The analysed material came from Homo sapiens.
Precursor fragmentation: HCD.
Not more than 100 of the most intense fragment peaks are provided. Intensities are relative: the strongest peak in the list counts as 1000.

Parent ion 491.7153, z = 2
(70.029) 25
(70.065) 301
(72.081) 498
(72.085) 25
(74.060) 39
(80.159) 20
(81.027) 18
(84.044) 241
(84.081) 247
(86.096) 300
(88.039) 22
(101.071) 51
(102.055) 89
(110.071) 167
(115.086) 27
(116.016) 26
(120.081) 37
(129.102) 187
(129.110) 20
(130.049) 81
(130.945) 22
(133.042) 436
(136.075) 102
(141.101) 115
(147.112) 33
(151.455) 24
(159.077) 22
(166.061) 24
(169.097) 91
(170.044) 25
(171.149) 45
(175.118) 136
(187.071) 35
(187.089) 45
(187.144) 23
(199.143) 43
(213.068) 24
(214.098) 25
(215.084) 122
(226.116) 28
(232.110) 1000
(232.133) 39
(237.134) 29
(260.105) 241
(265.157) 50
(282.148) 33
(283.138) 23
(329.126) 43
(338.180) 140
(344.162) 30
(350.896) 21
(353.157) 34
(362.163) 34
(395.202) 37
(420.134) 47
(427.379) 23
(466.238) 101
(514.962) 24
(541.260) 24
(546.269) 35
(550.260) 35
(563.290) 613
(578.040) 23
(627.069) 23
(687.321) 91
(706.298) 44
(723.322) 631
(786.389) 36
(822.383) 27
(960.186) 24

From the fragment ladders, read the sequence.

Converting the precursor at m/z 491.7153 (2+) to neutral mass gives 981.416 Da.

y series, read from the C-terminus, beginning at water plus a proton (19.018):
y1 175.118: +156.100 = R
y2 338.180: +163.062 = Y
y3 395.202: +57.022 = G
y4 466.238: +71.036 = A
y5 563.290: +97.052 = P
y6 723.322: +160.032 = C(+57.02)
y7 822.383: +99.061 = V
Gap between the last y ion and the whole peptide (MH+): 160.04 = C(+57.02)

b ions read from the N-terminal end; the starting point is a proton (1.007):
b2 260.105: +259.098 = tentatively C(+57.02) + V, or M + Q, order unknown
b3 420.134: +160.029 = C(+57.02)

The peptide assignment is C[Carbamidomethyl]VC[Carbamidomethyl]PAGYR, for which the calculated mass is 981.416 Da.

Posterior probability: 99%
Peak annotations:
175.118 → y1
338.180 → y2
395.202 → y3
466.238 → y4
563.290 → y5
282.148 → y5(2+)
723.322 → y6
362.163 → y6(2+)
822.383 → y7
260.105 → b2
420.134 → b3
546.269 → y5-NH3
706.298 → y6-NH3
133.042 → a1
232.110 → a2
141.101 → int(PA-CO)
169.097 → int(PA)
226.116 → int(PAG)
329.126 → int(C[Carbamidomethyl]PA)
70.065 → imm P
72.081 → imm V
136.075 → imm Y